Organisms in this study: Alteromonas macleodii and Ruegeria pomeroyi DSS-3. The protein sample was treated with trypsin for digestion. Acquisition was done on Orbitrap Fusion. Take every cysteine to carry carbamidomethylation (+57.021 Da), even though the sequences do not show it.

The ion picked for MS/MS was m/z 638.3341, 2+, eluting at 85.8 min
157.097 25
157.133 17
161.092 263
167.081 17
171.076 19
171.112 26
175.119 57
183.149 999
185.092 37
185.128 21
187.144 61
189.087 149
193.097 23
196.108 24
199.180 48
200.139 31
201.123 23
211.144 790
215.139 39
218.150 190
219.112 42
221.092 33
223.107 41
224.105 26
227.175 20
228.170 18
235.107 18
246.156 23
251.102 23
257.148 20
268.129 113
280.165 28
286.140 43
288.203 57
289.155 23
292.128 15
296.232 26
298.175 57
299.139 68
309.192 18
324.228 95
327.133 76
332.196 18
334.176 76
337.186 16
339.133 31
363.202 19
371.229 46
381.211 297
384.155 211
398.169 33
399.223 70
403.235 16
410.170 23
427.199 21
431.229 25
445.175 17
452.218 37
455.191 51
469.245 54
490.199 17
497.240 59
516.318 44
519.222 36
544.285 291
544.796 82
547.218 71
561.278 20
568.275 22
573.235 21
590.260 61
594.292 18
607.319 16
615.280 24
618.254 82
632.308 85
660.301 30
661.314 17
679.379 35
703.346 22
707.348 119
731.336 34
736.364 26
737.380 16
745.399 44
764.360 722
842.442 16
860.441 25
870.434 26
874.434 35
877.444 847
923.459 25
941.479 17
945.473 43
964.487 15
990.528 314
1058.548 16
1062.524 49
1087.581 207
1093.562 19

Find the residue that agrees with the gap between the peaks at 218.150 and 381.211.
The step is 163.061; tyrosine (Y) has residue mass 163.063 and matches it.

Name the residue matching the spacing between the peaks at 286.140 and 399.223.
The distance between the peaks is 113.083, which fits the residue mass of leucine or isoleucine (L/I), 113.084.

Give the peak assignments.
218.150	y2
381.211	y3
764.360	y6
877.444	y7
990.528	y8
1087.581	y9
189.087	b2
286.140	b3
399.223	b4
200.139	y2-H2O
201.123	y2-NH3
363.202	y3-H2O
171.076	b2-H2O
268.129	b3-H2O
161.092	a2
371.229	a4
157.097	internal SP-CO
167.081	internal SP-H2O
171.112	internal IG
183.149	internal PL-CO
185.092	internal SP
193.097	internal GY-CO
199.180	internal LI-CO
211.144	internal PL
221.092	internal GY
227.175	internal LI
235.107	internal YA
280.165	internal SPL-H2O
298.175	internal SPL
299.139	internal YY-CO
324.228	internal PLI
327.133	internal YY
334.176	internal IGY
384.155	internal GYY
398.169	internal YYA
490.199	internal YYY
497.240	internal IGYY
547.218	internal GYYY

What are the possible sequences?
TSPLIGYYYAK, probability 0.99
Probable second peptide in the scan: AFLAELAANNSR [z=2] - y1 175.119, b2 219.112, b3 332.196, b4 403.235, y6 632.308, y7 745.399, y8 874.434, y9 945.473